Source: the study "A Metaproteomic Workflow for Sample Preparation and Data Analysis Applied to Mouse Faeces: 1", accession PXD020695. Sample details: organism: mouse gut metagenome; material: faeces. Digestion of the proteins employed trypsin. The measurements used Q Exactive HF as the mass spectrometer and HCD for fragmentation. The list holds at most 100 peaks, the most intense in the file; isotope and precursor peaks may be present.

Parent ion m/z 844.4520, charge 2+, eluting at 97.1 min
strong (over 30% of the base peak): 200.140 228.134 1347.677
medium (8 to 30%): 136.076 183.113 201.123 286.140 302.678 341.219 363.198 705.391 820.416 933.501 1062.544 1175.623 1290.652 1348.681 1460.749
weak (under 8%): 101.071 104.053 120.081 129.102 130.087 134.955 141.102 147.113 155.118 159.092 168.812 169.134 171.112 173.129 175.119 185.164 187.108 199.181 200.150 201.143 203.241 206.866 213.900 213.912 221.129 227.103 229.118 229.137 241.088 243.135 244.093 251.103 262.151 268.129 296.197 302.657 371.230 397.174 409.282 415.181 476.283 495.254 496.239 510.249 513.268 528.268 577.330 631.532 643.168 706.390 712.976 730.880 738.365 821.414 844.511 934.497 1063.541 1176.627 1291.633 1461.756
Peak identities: no ion series assigned
Call: not identified